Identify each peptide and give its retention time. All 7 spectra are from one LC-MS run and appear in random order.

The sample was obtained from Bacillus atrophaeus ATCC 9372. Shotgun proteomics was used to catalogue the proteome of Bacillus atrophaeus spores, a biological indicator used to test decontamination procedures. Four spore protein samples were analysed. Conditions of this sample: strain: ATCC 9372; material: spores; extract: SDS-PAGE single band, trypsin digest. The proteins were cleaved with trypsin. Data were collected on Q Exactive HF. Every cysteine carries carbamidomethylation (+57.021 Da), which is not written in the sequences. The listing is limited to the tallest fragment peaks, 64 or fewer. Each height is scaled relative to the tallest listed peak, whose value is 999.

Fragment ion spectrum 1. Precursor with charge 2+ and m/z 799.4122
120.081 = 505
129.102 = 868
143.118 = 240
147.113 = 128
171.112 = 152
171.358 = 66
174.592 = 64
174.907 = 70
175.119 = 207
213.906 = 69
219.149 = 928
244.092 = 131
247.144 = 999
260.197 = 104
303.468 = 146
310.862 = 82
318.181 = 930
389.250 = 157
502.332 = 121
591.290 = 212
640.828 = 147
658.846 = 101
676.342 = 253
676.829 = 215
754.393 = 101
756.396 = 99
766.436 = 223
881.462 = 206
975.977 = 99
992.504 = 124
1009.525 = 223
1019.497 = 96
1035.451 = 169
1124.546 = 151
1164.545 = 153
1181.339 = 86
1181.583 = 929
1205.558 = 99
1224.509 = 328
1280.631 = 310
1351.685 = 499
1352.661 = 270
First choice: FVAVGDQDTYNKLK (very strong, 99%)
Peak assignments: imm. F (120.081), y1-H2O (129.102), int. VA-CO (143.118), y1 (147.113), int. VA (171.112), a2 (219.149), int. DQ (244.092), b2 (247.144), y2 (260.197), b3 (318.181), y4 (502.332), y10²⁺ (591.290), y11²⁺ (640.828), y12²⁺ (676.342), y6 (766.436), y7 (881.462), y8-NH3 (992.504), y8 (1009.525), y9 (1124.546), y10-NH3 (1164.545), y10 (1181.583), y11 (1280.631), y12 (1351.685)
tR = 59.4 min

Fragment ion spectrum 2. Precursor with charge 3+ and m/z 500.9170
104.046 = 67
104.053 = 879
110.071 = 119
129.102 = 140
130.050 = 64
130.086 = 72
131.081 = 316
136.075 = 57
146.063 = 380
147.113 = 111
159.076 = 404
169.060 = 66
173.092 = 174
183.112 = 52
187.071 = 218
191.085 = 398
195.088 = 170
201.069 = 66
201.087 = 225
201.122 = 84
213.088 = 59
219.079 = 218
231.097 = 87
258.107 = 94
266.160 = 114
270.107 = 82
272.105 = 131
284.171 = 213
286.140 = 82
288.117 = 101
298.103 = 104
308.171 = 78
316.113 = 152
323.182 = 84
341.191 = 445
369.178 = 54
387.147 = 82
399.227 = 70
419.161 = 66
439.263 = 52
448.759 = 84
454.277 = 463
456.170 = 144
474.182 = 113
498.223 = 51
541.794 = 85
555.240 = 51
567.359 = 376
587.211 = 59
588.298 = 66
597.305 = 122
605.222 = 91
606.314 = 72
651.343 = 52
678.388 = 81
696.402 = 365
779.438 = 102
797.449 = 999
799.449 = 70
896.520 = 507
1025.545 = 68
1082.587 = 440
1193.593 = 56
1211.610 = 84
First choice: MSAEGEVTEILGHK (very strong, 99%)
Peak assignments: imm. M (104.053), imm. H (110.071), y1-H2O (129.102), y1-NH3 (130.086), int. SA-CO (131.081), y1 (147.113), int. SA (159.076), int. EG-H2O (169.060), int. AE-CO (173.092), int. VT-H2O (183.112), int. EG (187.071), a2 (191.085), int. GH (195.088), b2-H2O (201.069), int. AE (201.087), int. VT (201.122), int. TE-H2O (213.088), b2 (219.079), int. TE (231.097), int. AEG (258.107), y2-H2O (266.160), int. SAE-H2O (270.107), b3-H2O (272.105), y2 (284.171), int. GEV (286.140), int. SAE (288.117), int. EGE-H2O (298.103), int. LGH (308.171), int. EGE (316.113), y3-H2O (323.182), y3 (341.191), y7²⁺ (399.227), b4 (419.161), y8²⁺ (448.759), y4 (454.277), y10²⁺ (541.794), y5 (567.359), b6-H2O (587.211), y11-H2O²⁺ (597.305), b6 (605.222), y11²⁺ (606.314), y6-H2O (678.388), y6 (696.402), y7-H2O (779.438), y7 (797.449), y8 (896.520), y9 (1025.545), y10 (1082.587), y11 (1211.610)
tR = 83.5 min

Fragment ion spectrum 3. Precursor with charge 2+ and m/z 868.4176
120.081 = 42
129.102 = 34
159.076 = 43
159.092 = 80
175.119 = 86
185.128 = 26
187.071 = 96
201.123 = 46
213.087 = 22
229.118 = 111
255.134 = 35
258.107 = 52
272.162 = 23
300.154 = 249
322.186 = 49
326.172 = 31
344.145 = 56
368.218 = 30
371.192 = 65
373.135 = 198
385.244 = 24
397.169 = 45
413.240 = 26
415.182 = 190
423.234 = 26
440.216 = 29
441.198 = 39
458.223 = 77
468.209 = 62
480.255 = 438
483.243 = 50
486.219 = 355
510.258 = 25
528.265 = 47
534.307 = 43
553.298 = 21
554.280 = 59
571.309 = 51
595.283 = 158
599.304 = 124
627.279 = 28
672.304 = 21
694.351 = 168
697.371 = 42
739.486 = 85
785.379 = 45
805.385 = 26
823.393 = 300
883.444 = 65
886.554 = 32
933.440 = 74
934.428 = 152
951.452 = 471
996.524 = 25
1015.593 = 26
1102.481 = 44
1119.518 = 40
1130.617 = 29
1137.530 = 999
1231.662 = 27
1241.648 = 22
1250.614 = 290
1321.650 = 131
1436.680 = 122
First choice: ADIDALWQEVDGTFR (very strong, 99%)
Peak assignments: imm. F (120.081), a2 (159.076), imm. W (159.092), y1 (175.119), int. AL (185.128), b2 (187.071), int. DI-CO (201.123), int. DI (229.118), int. QE (258.107), a3 (272.162), b3 (300.154), y2 (322.186), int. DID (344.145), b4-H2O (397.169), int. IDAL (413.240), b4 (415.182), y3 (423.234), a5 (458.223), b5-H2O (468.209), y4 (480.255), b5 (486.219), a6 (571.309), y5 (595.283), b6 (599.304), y6 (694.351), b7 (785.379), y7-H2O (805.385), y7 (823.393), y8-H2O (933.440), y8-NH3 (934.428), y8 (951.452), y9-H2O (1119.518), y9 (1137.530), y10 (1250.614), y11 (1321.650), y12 (1436.680)
Apparently also in the isolation window: KEIAPIVETMEMTDEFPLQLIR, 3+, precursor 868.46. Ions: y6 (739.486), y7 (886.554), y8 (1015.593), y9 (1130.617), y10 (1231.662), b11 (1241.648)
tR = 117.8 min

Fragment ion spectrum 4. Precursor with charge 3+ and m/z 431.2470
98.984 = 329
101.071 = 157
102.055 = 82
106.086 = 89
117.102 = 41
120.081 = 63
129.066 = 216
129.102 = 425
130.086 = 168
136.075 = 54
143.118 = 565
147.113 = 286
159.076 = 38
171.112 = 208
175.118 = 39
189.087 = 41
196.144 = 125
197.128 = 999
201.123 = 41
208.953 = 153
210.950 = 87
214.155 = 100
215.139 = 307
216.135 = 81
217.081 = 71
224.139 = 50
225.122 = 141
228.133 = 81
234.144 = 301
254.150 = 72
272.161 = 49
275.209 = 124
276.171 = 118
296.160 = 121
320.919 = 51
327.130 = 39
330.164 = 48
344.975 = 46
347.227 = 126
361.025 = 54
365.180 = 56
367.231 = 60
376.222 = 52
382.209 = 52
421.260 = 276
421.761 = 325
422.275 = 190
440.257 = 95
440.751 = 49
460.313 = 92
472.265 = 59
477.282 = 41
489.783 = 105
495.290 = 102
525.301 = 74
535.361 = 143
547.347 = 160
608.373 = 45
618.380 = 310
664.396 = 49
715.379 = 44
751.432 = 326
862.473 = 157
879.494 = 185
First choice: EIAVQSEIFKK (very strong, 99%)
Peak assignments: imm. Q (101.071), a1 (102.055), imm. F (120.081), y1-H2O (129.102), y1-NH3 (130.086), y1 (147.113), a2 (215.139), b2-H2O (225.122), y2 (275.209), b3-H2O (296.160), int. SEI (330.164), y6²⁺ (376.222), y3 (422.275), y7²⁺ (440.257), y8²⁺ (489.783), y9²⁺ (525.301), y4 (535.361), y5 (664.396), y6 (751.432), y7-NH3 (862.473), y7 (879.494)
tR = 62.5 min

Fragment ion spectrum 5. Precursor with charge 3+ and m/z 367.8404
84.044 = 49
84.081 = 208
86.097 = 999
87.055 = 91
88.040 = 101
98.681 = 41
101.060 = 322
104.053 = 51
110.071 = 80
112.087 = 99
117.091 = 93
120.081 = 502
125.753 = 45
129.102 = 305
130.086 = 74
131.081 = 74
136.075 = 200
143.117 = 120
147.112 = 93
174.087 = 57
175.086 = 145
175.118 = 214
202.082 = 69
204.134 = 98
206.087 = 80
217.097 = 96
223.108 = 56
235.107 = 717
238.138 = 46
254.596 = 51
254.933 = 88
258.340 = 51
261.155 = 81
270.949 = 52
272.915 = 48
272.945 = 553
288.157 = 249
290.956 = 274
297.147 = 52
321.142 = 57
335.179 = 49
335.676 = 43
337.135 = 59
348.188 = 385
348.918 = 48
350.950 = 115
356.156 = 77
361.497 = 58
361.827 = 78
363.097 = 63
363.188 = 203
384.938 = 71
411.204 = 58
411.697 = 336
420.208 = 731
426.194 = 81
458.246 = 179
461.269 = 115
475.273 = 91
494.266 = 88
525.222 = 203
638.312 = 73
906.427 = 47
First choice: DFNSYGSRR (very strong, 98%)
Peak assignments: imm. N (87.055), a1 (88.040), imm. R-NH3 (112.087), imm. F (120.081), imm. Y (136.075), y1 (175.118), a2 (235.107), y4²⁺ (238.138), y6²⁺ (363.188), y7-H2O²⁺ (411.204), y7-NH3²⁺ (411.697), y7²⁺ (420.208), y4-NH3 (458.246), y4 (475.273)
Apparently also in the isolation window: MGHAGAIISGGK, 3+, precursor 366.86. Ions: y1 (147.112), y2 (204.134), y3 (261.155), y4 (348.188), y5 (461.269), b6 (525.222)
tR = 27.1 min

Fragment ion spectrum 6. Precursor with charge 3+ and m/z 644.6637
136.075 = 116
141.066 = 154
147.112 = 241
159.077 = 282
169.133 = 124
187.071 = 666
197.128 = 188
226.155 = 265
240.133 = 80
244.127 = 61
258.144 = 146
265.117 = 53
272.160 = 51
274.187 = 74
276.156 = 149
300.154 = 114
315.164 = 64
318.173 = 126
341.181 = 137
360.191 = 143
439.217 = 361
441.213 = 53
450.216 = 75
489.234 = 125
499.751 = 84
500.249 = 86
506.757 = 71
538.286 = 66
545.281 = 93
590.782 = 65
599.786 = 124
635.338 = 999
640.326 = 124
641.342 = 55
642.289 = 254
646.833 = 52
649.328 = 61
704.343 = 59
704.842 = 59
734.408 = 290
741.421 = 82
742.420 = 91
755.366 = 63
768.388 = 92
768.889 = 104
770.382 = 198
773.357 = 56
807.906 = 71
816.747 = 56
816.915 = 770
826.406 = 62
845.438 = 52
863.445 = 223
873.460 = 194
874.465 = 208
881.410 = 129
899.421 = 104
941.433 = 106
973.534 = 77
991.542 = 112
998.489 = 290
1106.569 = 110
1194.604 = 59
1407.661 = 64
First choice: GELPKDWDKEVPVYEK (very strong, 99%)
Peak assignments: imm. Y (136.075), y1 (147.112), a2 (159.077), int. VP-CO (169.133), b2 (187.071), int. VP (197.128), int. PK (226.155), int. KD (244.127), y2-H2O (258.144), a3 (272.160), y2 (276.156), b3 (300.154), y5²⁺ (318.173), int. PKD (341.181), int. PVY (360.191), y3 (439.217), int. PVYE (489.234), y4 (538.286), y9-NH3²⁺ (545.281), b10-H2O²⁺ (590.782), b10²⁺ (599.786), y5 (635.338), b6 (640.326), int. PKDWD (642.289), y10²⁺ (646.833), b11²⁺ (649.328), y11²⁺ (704.343), y11²⁺ M+1 (704.842), y6 (734.408), y12²⁺ (768.388), y12²⁺ M+1 (768.889), int. PKDWDK (770.382), y13-H2O²⁺ (807.906), y13²⁺ (816.915), b7 (826.406), y7-H2O (845.438), y7 (863.445), y14²⁺ (873.460), b8 (941.433), y8-H2O (973.534), y8 (991.542), y9 (1106.569)
tR = 72.4 min

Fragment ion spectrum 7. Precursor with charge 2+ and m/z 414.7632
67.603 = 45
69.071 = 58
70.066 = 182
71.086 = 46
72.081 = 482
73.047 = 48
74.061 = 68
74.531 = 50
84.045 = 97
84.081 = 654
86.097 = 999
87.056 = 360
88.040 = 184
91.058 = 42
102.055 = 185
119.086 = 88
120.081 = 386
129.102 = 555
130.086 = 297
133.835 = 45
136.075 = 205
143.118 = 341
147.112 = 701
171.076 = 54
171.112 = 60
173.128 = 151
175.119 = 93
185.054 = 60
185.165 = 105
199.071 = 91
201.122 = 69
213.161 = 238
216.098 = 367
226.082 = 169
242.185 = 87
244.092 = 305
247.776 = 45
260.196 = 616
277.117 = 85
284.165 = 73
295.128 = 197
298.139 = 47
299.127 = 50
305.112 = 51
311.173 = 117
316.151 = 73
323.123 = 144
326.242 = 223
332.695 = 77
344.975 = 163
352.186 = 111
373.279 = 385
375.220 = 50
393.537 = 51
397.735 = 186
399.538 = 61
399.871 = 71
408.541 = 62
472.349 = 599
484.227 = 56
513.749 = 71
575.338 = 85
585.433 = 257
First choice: NEIVLLK (very strong, 99%)
Peak assignments: imm. V (72.081), imm. E-H2O (84.045), imm. K-NH3 (84.081), imm. L/I (86.097), a1 (87.056), imm. E (102.055), y1-H2O (129.102), y1-NH3 (130.086), y1 (147.112), int. IV-CO (185.165), int. IV (213.161), a2 (216.098), b2-H2O (226.082), y2-H2O (242.185), b2 (244.092), y2 (260.196), int. IVL (326.242), y3 (373.279), y4 (472.349), y5 (585.433)
tR = 66.8 min